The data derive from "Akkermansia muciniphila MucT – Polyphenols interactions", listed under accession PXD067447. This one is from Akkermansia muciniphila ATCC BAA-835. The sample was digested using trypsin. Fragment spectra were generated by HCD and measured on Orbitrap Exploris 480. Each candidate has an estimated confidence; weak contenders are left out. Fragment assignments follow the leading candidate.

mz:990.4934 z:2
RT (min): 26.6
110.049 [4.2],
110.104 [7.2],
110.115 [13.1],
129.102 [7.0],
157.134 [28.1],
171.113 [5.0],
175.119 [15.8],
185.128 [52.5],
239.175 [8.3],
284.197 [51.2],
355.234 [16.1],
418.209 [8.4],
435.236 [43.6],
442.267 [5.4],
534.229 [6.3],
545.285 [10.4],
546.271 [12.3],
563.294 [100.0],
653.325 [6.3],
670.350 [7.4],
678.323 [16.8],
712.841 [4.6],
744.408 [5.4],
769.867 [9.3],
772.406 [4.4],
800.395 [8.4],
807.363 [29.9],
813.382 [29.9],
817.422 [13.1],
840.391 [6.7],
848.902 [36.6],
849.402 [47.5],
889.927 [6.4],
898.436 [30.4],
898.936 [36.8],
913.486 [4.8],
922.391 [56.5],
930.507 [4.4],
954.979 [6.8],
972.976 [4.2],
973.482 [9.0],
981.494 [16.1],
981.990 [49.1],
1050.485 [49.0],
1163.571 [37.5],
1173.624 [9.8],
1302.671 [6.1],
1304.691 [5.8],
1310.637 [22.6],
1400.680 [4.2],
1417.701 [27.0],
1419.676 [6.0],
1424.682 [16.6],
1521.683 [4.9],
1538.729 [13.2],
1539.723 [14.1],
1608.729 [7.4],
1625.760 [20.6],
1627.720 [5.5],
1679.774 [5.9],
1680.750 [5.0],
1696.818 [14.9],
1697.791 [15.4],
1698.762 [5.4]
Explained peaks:
ion	m/z
a2	157.13
int. VA	171.11
y1	175.12
b2	185.13
b3	284.20
b4	355.23
y3-NH3	418.21
y3	435.24
b5	442.27
y4-H2O	545.29
y4-NH3	546.27
y4	563.29
b7-NH3	653.33
b7	670.35
y5	678.32
y11²⁺	712.84
y12²⁺	769.87
b8-NH3	800.40
y6	807.36
y13²⁺	813.38
b8	817.42
y14-NH3²⁺	840.39
y14²⁺	848.90
y14²⁺ iso1	849.40
y15-NH3²⁺	889.93
y15²⁺	898.44
y15²⁺ iso1	898.94
b9-NH3	913.49
y7	922.39
b9	930.51
y16²⁺	954.98
precursor-H2O²⁺	981.49
precursor-NH3²⁺	981.99
y8	1050.49
y9	1163.57
b11	1173.62
b12	1302.67
y10	1310.64
b13-NH3	1400.68
b13	1417.70
y11	1424.68
y12	1538.73
y12 iso1	1539.72
y13-NH3	1608.73
y13	1625.76
y14-NH3	1679.77
Best candidate: ALVASNNFLKDEDQPYR
Confidence: 99%
Not ruled out: none in contention
Mods: none
Elemental formula: C87H134N24O29
Monoisotopic mass: 1978.9749 Da
Mass error: -1.3 ppm
Intensity explained: 88%
Bond coverage: 15 of 16
Neutral mass: 1978.972 Da
Stretches of unproven order: P15-Y16